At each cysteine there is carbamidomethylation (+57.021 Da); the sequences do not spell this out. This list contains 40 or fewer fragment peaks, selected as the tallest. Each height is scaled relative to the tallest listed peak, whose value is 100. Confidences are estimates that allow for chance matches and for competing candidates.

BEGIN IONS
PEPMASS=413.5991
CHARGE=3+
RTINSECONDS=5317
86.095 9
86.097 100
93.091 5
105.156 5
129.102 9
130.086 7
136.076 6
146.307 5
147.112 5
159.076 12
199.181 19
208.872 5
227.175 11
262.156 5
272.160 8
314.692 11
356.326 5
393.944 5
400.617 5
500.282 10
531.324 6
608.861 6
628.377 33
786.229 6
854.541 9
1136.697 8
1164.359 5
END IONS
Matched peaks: y1 (147.112), y4 (531.324), y5 (628.377), y5++ (314.692), y7 (854.541), b2 (159.076), b3 (272.160), y1-H2O (129.102), y1-NH3 (130.086), internal LI-CO (199.181), internal LI (227.175), immonium L/I (86.097)
Candidate peptides:
- TGLILLPLRDK (high)
Mods: none
Elemental formula: C57H103N15O15
Source protein: Desmoplakin (DSP, A0A671Y523)
Position in protein: 2284-2294
Observed mass: 1237.775 Da
Residues whose order the peaks leave open: T1-G2, L8-D10

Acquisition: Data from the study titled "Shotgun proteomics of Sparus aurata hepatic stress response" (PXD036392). Species of origin: Sparus aurata. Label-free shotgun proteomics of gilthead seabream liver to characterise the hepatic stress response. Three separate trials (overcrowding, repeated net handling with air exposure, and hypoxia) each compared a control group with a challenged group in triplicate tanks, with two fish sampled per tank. Recorded for this sample: material: liver; trial: overcrowding; time: 54 days. Proteolytic enzyme: trypsin. Note that the instrument was Q Exactive.